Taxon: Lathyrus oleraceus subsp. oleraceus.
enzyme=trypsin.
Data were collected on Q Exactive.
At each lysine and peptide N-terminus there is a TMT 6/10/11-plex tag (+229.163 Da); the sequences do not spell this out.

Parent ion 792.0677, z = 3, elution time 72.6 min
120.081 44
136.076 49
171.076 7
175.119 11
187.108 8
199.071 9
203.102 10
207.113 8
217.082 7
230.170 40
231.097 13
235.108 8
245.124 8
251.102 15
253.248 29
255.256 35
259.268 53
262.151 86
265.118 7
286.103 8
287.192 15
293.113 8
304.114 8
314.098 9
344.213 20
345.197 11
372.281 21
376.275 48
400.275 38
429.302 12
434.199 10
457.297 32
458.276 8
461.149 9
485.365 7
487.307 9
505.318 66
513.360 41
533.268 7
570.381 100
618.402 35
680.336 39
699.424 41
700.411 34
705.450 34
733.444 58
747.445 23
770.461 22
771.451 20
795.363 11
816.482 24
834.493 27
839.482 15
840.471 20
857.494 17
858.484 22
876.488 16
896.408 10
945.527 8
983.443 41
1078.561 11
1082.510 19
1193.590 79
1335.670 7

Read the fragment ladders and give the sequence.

Precursor (3+) at m/z 792.0677: neutral mass 2373.181 Da.

y series from the C-terminal end, starting value H2O + H+ (19.018):
y1 175.119: +156.101 = R
y2 262.151: +87.032 = S
y4 434.199: +172.048 = a gap that could be D + G
y5 533.268: +99.069 = V
y6 680.336: +147.068 = F
y7 795.363: +115.027 = D
y8 896.408: +101.045 = T
y9 983.443: +87.035 = S
y10 1082.510: +99.067 = V
From the last y ion to the whole peptide (MH+): 1291.68 = an open gap

b series | from N-terminus | start H+ (1.007):
b1 287.192: +286.185 = G with the terminal +229.16
b2 400.275: +113.083 = L/I
b3 513.360: +113.085 = L/I
b4 570.381: +57.021 = G
b5 733.444: +163.063 = Y
b6 834.493: +101.049 = T
b8 1078.561: +244.068 = a gap that could be D + E
b9 1193.590: +115.029 = D

Across the two ladders, b 1193.590 to the complement of y 1082.510: 99.10 = V

These steps get as far as GLLGYT{244.068}DVVSTDFV{172.048}SR, leaving the gaps open. Mass does not tell L from I, so L stands for either.

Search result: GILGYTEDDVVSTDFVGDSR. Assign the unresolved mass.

ED accounts for the 244.068 gap (calc. 244.070).
GD accounts for the 172.048 gap (calc. 172.048).
Whole peptide: calculated 2373.154 Da, measured 2373.181.

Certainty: very likely, 90%
Fragment assignments: 120.081 = F immonium | 136.076 = Y immonium | 175.119 = y1 | 187.108 = int VS | 199.071 = int TD-H2O | 203.102 = int TE-CO | 217.082 = int TD | 230.170 = tag ion | 231.097 = int TE | 245.124 = y2-NH3 | 262.151 = y2 | 265.118 = int YT | 286.103 = int STD-H2O | 287.192 = b1 | 304.114 = int STD | 372.281 = a2 | 400.275 = b2 | 434.199 = y4 | 461.149 = int TEDD | 485.365 = a3 | 513.360 = b3 | 533.268 = y5 | 570.381 = b4 | 680.336 = y6 | 705.450 = a5 | 733.444 = b5 | 795.363 = y7 | 816.482 = b6-H2O | 834.493 = b6 | 896.408 = y8 | 945.527 = b7-H2O | 983.443 = y9 | 1078.561 = b8 | 1082.510 = y10 | 1193.590 = b9